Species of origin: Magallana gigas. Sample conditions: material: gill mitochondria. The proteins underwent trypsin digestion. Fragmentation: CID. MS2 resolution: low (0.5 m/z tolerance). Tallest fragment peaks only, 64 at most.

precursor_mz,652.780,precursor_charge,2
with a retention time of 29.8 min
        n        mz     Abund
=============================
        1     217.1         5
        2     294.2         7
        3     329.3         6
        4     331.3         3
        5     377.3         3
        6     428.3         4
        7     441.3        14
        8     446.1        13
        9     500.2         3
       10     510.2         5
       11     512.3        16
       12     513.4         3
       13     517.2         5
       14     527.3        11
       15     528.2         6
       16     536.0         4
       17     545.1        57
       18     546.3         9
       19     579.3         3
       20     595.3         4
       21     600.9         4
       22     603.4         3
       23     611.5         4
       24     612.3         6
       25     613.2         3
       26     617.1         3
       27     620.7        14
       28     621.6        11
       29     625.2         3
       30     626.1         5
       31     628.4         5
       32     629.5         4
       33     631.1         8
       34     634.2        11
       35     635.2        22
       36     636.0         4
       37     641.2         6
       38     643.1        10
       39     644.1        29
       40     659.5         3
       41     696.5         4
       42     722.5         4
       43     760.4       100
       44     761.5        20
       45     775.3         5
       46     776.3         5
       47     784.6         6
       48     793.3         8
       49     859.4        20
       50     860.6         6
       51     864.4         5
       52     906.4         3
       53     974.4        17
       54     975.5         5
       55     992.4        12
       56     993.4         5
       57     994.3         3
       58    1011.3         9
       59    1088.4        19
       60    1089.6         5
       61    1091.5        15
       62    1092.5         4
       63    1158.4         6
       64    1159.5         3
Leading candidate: SENDVTM[+15.9949]AM[+15.9949]FK, firm, 99%
Mods: oxidation on M7 and oxidation on M9
Bonds covered: 8 of 10
Protein: Late endosomal/lysosomal adaptor and MAPK and MTOR activator 5 (A0A8W8M3A1)
Organism: Magallana gigas
Measured neutral mass: 1303.545 Da
Order not fixed by the main ion series: S1-E2, T6-M7
Fragment annotation:
760.4	y6
545.1	b5 or y9²⁺
761.5	y6 13C
859.4	y7
1088.4	y9
974.4	y8
512.3	y4
441.3	y3
446.1	b4
527.3	b5-H2O
1011.3	b9
793.3	b7
294.2	y2
860.6	y7 13C
1158.4	b10
975.5	y8 13C
517.2	a5
864.4	b8
217.1	b2
776.3	b7-NH3
1089.6	y9 13C
775.3	b7-H2O
331.3	b3
513.4	y4 13C
1159.5	b10 13C